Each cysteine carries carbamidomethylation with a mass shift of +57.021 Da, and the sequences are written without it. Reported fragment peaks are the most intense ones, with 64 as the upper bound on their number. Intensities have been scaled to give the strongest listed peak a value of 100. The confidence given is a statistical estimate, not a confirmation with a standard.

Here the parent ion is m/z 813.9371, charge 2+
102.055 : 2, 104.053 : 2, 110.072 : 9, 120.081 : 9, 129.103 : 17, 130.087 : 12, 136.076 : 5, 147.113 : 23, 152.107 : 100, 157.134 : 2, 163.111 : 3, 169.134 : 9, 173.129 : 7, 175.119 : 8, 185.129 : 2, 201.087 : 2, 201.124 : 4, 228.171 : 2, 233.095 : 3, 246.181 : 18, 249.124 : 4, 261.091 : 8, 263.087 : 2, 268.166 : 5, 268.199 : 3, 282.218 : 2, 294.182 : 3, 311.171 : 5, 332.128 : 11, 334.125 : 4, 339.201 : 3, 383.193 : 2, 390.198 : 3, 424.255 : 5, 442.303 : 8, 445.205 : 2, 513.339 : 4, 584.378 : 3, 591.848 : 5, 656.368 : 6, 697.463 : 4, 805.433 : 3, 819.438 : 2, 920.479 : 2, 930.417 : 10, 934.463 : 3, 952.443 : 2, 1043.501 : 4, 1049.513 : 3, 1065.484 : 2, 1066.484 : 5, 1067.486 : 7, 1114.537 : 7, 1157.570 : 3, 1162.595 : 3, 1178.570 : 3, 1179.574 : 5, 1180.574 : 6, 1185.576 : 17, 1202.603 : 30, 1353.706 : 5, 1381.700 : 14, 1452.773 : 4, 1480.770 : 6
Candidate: SLDEVRDDIAAK(cr)VK - confident, 99%
Modifications: crotonylation on K12; Formula: C70H119N19O25; Error: -1.7 ppm; Bonds covered: 9 of 13; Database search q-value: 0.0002; Species: Escherichia coli; Residues whose order the peaks leave open: S1-L2, V5-D8
Marked peaks: 102.06 E immonium | 129.10 y1-H2O | 130.09 y1-NH3 | 147.11 y1 | 173.13 a2 | 201.12 b2 | 228.17 y2-H2O | 246.18 y2 | 339.20 AAK(cr) internal | 442.30 y3 | 513.34 y4 | 584.38 y5 | 591.85 y10++ | 656.37 y11++ | 697.46 y6 | 805.43 p-NH3++ | 930.42 b8 | 1043.50 b9 | 1114.54 b10 | 1185.58 b11 | 1353.71 a12 | 1381.70 b12 | 1452.77 a13 | 1480.77 b13

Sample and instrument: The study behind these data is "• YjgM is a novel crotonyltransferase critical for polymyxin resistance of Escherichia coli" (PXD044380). Species of origin: Escherichia coli. Conditions of this sample: material: whole-cell protein; genotype: wild type; extract: crotonyl-lysine peptide enrichment. The proteins were cleaved with trypsin. Precursors were fragmented using HCD; instrument: Q Exactive.